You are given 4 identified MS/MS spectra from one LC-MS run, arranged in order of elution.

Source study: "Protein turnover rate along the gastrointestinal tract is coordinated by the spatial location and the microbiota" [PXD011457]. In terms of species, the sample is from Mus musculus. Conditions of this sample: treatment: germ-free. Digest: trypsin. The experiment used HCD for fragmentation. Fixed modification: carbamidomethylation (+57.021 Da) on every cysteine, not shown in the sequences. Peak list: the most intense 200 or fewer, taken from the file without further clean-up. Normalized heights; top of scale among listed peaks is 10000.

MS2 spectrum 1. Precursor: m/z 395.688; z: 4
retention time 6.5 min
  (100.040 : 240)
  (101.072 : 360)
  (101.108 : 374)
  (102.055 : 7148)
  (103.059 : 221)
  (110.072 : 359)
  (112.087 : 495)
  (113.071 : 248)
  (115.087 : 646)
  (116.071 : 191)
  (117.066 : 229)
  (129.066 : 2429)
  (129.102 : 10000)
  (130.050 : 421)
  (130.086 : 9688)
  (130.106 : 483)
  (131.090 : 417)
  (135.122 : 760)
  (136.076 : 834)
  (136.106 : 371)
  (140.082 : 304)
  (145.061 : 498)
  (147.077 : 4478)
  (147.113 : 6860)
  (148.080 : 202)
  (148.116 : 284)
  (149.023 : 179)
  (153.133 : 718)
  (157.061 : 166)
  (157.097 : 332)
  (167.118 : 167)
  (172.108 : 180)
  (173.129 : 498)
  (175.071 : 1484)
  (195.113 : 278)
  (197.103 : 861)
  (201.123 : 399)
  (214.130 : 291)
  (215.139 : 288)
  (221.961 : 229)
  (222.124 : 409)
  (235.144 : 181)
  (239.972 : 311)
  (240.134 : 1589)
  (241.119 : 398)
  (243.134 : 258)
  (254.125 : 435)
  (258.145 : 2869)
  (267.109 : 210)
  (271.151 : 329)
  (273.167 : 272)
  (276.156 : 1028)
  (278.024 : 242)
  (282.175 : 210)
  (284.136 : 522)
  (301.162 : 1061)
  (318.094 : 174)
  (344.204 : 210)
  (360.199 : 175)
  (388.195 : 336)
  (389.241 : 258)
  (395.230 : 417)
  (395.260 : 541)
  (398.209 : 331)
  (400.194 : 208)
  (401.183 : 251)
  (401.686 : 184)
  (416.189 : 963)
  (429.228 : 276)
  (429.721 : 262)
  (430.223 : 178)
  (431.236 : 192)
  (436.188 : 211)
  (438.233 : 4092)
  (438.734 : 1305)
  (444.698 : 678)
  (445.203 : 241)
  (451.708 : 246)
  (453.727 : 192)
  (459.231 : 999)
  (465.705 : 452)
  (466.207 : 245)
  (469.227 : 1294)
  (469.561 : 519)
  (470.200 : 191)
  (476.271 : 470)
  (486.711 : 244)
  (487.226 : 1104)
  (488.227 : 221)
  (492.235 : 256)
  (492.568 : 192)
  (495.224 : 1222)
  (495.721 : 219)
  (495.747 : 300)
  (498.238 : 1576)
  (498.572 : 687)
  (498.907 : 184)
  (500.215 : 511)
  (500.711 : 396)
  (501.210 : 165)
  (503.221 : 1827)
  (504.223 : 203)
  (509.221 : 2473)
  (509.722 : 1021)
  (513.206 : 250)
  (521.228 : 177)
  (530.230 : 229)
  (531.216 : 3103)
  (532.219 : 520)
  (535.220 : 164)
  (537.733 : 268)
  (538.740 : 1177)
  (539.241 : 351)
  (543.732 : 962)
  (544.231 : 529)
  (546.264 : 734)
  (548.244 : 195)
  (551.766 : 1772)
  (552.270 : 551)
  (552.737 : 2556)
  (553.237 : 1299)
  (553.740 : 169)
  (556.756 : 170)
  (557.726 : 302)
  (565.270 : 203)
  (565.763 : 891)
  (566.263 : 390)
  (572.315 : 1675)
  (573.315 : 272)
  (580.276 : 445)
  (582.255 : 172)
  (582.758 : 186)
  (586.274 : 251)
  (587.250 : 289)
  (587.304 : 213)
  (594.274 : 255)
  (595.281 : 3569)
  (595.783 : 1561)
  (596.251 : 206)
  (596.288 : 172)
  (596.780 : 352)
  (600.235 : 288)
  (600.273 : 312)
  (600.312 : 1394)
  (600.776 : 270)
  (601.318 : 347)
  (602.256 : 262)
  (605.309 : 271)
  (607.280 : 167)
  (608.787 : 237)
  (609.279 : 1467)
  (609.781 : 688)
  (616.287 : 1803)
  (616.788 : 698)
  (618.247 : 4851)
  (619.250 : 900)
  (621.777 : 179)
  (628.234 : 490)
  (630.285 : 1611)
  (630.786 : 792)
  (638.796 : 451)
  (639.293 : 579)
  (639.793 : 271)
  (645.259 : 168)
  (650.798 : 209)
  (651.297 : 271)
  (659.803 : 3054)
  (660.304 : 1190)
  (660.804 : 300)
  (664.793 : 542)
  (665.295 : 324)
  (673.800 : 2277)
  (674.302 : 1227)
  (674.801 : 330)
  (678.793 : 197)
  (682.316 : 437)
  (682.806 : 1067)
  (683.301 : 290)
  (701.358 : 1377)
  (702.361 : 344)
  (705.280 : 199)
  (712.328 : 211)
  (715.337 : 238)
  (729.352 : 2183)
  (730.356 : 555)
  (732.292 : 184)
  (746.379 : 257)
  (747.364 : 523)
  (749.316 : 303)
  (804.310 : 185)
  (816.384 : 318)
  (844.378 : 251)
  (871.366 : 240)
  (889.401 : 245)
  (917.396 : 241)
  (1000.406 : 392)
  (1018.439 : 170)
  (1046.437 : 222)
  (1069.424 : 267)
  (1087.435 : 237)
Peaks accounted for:
147.113: y1
276.156: y2
389.241: y3
476.271: y4
605.309: y5
438.233: y7²⁺
495.747: y8²⁺
469.227: y12³⁺
498.238: y13³⁺
175.071: b2
388.195: b4
705.280: b7
552.737: b10²⁺
596.251: b11²⁺
129.102: y1-H2O
130.086: y1-NH3
258.145: y2-H2O
587.304: y5-H2O
429.228: y7-H2O²⁺
429.721: y7-NH3²⁺
157.061: b2-H2O
1087.435: b10-NH3
543.732: b10-H2O²⁺
587.250: b11-H2O²⁺
147.077: a2
360.199: a4
301.162: int. SGR
318.094: int. SDD
400.194: int. NRE
416.189: int. GRSD
487.226: int. NRES
101.108: immonium K
102.055: immonium E
112.087: immonium R-NH3
103.059: immonium E iso1
130.106: y1-H2O iso1
131.090: y1-NH3 iso1
148.080: a2 iso1
148.116: y1 iso1
430.223: y7-NH3²⁺ iso1
438.734: y7²⁺ iso1
469.561: y12³⁺ iso1
488.227: int. NRES iso1
498.572: y13³⁺ iso1
498.907: y13³⁺ iso2
544.231: b10-H2O²⁺ iso1
553.237: b10²⁺ iso1
553.740: b10²⁺ iso2
Proposed peptide: SSGRSDDNRESLEK (prob. 99%)
Modified residues: none | Molecular formula: C60H102N22O28 | Share of listed intensity explained: 43% | Bonds covered: 10 of 13 | Source protein: UMP-CMP kinase (Cmpk1, Q9DBP5) | Protein positions: 137-150

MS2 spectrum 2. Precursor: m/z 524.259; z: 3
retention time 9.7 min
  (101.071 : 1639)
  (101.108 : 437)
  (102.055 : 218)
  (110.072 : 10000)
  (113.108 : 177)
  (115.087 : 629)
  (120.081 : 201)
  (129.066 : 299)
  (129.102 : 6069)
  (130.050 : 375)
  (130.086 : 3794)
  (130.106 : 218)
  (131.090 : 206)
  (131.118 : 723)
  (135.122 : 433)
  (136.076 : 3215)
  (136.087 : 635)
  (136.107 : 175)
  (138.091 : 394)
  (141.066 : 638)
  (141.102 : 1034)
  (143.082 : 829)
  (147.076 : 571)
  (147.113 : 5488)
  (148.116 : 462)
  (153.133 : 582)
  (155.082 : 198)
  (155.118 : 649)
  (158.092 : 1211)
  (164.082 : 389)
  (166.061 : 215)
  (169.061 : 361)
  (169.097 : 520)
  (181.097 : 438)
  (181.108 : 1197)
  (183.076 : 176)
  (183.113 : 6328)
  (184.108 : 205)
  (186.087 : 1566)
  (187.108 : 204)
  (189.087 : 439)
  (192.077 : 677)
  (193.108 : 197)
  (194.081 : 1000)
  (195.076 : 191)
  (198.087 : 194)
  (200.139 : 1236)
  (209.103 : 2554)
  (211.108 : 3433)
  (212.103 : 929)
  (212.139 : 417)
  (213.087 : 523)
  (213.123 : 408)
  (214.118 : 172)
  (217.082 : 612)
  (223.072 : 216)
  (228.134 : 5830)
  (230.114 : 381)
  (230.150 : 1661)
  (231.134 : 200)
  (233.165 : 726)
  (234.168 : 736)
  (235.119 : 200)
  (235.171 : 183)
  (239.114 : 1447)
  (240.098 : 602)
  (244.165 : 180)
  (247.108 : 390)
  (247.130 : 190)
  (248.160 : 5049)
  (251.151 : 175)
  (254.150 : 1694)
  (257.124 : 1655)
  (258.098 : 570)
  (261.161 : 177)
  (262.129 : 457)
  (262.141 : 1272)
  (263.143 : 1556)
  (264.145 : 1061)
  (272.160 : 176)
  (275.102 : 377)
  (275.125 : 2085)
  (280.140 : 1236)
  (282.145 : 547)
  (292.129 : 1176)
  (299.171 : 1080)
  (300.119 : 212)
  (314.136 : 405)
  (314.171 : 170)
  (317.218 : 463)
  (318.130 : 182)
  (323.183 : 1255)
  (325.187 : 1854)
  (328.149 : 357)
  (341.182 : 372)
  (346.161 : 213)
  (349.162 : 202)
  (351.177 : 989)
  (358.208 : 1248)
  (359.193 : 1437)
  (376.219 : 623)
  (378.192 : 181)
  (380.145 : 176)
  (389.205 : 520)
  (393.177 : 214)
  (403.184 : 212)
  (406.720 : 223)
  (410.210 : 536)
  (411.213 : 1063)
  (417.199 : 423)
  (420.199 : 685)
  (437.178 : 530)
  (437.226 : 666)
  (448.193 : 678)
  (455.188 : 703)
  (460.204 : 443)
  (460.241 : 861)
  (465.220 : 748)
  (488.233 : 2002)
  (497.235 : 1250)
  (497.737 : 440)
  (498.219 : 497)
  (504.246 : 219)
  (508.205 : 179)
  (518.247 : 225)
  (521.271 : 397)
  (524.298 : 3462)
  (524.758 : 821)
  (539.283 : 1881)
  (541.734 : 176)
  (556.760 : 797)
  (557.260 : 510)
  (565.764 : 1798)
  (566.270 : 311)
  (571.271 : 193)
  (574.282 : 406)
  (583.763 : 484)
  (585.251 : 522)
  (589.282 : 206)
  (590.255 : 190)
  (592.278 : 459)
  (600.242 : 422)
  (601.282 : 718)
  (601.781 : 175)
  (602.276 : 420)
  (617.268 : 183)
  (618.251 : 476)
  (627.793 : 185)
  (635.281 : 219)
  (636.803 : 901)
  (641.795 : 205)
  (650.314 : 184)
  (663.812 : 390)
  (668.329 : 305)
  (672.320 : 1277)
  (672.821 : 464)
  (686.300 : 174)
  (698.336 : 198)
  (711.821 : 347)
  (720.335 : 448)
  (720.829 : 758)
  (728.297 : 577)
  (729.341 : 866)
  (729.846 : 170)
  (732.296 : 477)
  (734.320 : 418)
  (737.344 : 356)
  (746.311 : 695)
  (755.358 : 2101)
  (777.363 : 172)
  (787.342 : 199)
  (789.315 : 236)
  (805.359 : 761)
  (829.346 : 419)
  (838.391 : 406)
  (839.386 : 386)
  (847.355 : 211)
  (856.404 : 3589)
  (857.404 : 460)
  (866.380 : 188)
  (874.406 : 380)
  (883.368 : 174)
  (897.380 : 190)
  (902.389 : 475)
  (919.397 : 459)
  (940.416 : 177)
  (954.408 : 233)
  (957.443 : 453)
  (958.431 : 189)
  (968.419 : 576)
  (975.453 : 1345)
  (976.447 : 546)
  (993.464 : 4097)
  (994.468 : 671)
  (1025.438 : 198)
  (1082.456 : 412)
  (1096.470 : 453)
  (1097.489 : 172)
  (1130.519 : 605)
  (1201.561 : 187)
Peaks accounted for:
147.113: y1
248.160: y2
376.219: y3
539.283: y4
668.329: y5
755.358: y6
856.404: y7
993.464: y8
497.235: y8²⁺
1130.519: y9
565.764: y9²⁺
1201.561: y10
601.282: y10²⁺
636.803: y11²⁺
672.320: y12²⁺
729.341: y13²⁺
228.134: b2
299.171: b3
129.102: y1-H2O
130.086: y1-NH3
230.150: y2-H2O
231.134: y2-NH3
358.208: y3-H2O
359.193: y3-NH3
521.271: y4-H2O
650.314: y5-H2O
737.344: y6-H2O
838.391: y7-H2O
975.453: y8-H2O
488.233: y8-H2O²⁺
556.760: y9-H2O²⁺
592.278: y10-H2O²⁺
627.793: y11-H2O²⁺
663.812: y12-NH3²⁺
720.335: y13-H2O²⁺
720.829: y13-NH3²⁺
211.108: b2-NH3
282.145: b3-NH3
698.336: b7-NH3
200.139: a2
115.087: int. AA-CO
143.082: int. AA
158.092: int. NA-CO
181.108: int. AH-CO
186.087: int. NA
189.087: int. TS
209.103: int. AH
212.103: int. QT-H2O
214.118: int. AAA
217.082: int. SE
230.114: int. QT
239.114: int. HT
247.130: int. HH-CO
257.124: int. NAA
275.125: int. HH
280.140: int. AAH
292.129: int. YQ
300.119: int. TSE-H2O
318.130: int. TSE
346.161: int. AHH
351.177: int. AAAH
380.145: int. SEY
393.177: int. YQT
417.199: int. AAHH
455.188: int. HTSE
508.205: int. SEYQ
101.071: immonium Q
101.108: immonium K
102.055: immonium E
110.072: immonium H
136.076: immonium Y
130.106: y1-H2O iso1
131.090: y1-NH3 iso1
148.116: y1 iso1
497.737: y8²⁺ iso1
557.260: y9-H2O²⁺ iso1
566.270: y9²⁺ iso1
601.781: y10²⁺ iso1
672.821: y12²⁺ iso1
729.846: y13²⁺ iso1
857.404: y7 iso1
994.468: y8 iso1
Proposed peptide: LNAAAHHTSEYQTK (prob. 99%)
Modified residues: none | Molecular formula: C67H103N21O23 | Share of listed intensity explained: 63% | Bonds covered: 13 of 13 | Source protein: Protein-glutamine gamma-glutamyltransferase 4 (Tgm4, Q8BZH1) | Protein positions: 18-31

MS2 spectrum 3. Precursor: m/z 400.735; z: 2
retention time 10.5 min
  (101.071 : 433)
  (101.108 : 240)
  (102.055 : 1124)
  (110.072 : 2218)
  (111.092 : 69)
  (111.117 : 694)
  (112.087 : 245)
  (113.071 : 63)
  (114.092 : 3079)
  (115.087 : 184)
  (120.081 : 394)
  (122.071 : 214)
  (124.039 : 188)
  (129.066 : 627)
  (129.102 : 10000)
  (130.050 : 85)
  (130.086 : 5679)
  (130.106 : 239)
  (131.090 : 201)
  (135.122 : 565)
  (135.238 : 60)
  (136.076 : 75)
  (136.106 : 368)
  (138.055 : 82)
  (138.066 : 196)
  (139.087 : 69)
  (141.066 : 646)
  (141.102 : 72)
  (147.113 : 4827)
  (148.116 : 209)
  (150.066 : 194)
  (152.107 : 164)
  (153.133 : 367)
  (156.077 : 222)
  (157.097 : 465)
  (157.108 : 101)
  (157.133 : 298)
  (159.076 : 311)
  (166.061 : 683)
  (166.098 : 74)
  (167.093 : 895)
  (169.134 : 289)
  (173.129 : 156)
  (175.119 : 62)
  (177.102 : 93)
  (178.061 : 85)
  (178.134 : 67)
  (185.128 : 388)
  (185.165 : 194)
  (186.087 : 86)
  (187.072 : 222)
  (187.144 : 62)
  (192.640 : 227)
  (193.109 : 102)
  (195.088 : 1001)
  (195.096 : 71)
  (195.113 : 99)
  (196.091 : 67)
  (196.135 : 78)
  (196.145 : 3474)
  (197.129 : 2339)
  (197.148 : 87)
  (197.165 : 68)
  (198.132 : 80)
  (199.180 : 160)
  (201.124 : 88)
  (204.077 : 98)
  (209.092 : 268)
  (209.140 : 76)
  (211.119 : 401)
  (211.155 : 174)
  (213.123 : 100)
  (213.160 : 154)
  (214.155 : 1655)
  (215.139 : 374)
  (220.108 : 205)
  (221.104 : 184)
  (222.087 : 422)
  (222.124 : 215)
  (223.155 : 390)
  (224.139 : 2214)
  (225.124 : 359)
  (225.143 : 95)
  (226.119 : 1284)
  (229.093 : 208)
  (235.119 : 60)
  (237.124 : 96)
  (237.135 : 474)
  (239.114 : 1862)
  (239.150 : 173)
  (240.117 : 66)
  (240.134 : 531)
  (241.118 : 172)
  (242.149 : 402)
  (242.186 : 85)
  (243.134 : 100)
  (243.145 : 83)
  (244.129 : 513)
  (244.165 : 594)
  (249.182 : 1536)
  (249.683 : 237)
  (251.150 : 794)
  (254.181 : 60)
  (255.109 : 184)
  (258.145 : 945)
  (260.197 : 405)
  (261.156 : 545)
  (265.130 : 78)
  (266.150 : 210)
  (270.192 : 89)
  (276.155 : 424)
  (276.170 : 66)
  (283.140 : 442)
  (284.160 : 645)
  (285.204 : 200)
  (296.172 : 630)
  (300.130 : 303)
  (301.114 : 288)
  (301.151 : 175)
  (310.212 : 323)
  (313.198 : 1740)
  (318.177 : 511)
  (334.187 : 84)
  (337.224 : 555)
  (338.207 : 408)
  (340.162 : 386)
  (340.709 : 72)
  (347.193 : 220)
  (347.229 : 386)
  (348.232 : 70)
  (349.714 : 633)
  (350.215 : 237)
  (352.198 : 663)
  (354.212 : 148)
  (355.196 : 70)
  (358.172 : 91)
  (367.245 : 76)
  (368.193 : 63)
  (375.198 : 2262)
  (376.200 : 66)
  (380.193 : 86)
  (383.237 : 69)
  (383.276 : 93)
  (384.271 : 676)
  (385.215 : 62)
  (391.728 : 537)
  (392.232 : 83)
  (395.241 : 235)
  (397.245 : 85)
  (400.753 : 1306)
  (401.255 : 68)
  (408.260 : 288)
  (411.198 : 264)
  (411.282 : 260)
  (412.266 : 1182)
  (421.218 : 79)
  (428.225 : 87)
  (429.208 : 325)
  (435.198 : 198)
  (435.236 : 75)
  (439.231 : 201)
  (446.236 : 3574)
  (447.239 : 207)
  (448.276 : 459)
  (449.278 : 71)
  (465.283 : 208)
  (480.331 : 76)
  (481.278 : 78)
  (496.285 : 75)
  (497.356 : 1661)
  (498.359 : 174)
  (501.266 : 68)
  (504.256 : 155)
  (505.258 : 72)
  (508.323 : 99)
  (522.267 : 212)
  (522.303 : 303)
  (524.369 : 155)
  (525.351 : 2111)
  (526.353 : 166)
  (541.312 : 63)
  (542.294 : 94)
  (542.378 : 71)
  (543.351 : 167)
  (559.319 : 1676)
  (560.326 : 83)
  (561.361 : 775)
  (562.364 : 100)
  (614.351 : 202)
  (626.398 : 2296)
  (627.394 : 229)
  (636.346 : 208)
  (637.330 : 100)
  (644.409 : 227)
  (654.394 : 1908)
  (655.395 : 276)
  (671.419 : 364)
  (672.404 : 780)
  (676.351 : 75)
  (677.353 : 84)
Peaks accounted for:
147.113: y1
261.156: y2
318.177: y3
375.198: y4
446.236: y5
559.319: y6
672.404: y7
242.149: b2
129.102: y1-H2O
130.086: y1-NH3
243.145: y2-H2O
244.129: y2-NH3
301.151: y3-NH3
358.172: y4-NH3
429.208: y5-NH3
542.294: y6-NH3
224.139: b2-H2O
225.124: b2-NH3
337.224: b3-H2O
338.207: b3-NH3
408.260: b4-H2O
465.283: b5-H2O
522.303: b6-H2O
636.346: b7-H2O
637.330: b7-NH3
101.071: a1
214.155: a2
391.728: prec-H2O²⁺
186.087: int. AGG
229.093: int. GGN
300.130: int. AGGN
101.108: immonium K
130.106: y1-H2O iso1
131.090: y1-NH3 iso1
148.116: y1 iso1
225.143: b2-H2O iso1
376.200: y4 iso1
392.232: prec-H2O²⁺ iso1
447.239: y5 iso1
560.326: y6 iso1
Proposed peptide: QLIAGGNK (prob. 99%)
Modified residues: none | Molecular formula: C34H61N11O11 | Share of listed intensity explained: 39% | Bonds covered: 7 of 7 | Source protein: Phosphopentomutase (Pgm2, Q7TSV4) | Protein positions: 45-52
Apparently also in the isolation window: GVRVLEK, charge 2, m/z 400.75; its peaks: b2 157.097, y2 276.155, b3 313.198, b4 412.266, b5 525.351, y5 644.409, b6 654.394

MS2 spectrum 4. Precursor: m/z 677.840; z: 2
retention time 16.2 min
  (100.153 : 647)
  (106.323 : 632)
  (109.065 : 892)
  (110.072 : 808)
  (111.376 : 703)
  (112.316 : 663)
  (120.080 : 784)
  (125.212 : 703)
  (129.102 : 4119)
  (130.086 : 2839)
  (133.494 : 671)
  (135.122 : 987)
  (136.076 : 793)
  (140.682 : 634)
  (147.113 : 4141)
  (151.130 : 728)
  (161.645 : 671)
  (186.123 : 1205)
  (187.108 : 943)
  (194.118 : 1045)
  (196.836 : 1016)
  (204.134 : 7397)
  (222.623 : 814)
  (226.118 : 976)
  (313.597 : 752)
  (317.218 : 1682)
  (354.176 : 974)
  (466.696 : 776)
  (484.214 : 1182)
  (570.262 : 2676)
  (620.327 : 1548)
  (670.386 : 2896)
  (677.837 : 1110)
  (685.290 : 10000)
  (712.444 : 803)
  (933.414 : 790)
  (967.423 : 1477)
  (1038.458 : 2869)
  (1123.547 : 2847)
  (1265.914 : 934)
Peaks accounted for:
147.113: y1
204.134: y2
317.218: y3
670.386: y7
620.327: y13²⁺
570.262: b6
685.290: b7
967.423: b10
484.214: b10²⁺
1038.458: b11
129.102: y1-H2O
130.086: y1-NH3
186.123: y2-H2O
187.108: y2-NH3
677.837: prec²⁺
226.118: int. PQ
354.176: int. PQGA
Proposed peptide: DGSPRGDPQGALGK (prob. 99%)
Modified residues: none | Molecular formula: C55H91N19O21 | Share of listed intensity explained: 71% | Bonds covered: 7 of 13 | Source protein: Epiplakin (Eppk1, Q8R0W0) | Protein positions: 2506-2519